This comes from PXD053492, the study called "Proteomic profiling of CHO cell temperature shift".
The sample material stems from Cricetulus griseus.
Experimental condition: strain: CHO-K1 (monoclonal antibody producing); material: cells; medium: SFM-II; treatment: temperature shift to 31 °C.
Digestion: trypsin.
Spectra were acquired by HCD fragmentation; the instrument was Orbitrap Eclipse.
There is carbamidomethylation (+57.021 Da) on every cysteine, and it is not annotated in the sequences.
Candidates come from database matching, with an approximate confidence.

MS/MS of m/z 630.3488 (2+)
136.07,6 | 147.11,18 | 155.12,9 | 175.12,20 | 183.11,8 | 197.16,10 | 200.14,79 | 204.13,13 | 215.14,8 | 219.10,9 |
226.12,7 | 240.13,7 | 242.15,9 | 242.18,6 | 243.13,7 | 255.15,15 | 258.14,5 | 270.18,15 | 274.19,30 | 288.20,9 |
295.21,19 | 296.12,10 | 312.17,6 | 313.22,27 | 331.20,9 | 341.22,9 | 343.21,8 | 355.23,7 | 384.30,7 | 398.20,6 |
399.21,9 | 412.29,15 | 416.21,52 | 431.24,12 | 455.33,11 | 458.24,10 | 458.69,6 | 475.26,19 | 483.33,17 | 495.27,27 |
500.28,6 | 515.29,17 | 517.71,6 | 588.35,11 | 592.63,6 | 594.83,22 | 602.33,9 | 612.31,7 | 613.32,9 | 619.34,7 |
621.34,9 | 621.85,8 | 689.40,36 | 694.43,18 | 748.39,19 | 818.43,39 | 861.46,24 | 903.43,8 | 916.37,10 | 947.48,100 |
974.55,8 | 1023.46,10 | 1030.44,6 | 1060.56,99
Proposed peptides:
* AKIEETITQAR - secure
PTMs: none
Monoisotopic mass: 1258.6881 Da
Precursor mass error: -4.0 ppm
Explained intensity: 48%
Backbone bonds with an ion: 8 of 10
Precursor neutral mass: 1258.683 Da
Peak identities: 175.12 [y1] | 183.11 [b2-NH3] | 200.14 [b2] | 215.14 [TI internal] | 242.18 [KI internal] | 243.13 [IE internal] | 295.21 [b3-H2O] | 313.22 [b3] | 458.24 [y4-NH3] | 475.26 [y4] | 588.35 [y5] | 594.83 [y10²⁺] | 689.40 [y6] | 818.43 [y7] | 947.48 [y8] | 1060.56 [y9]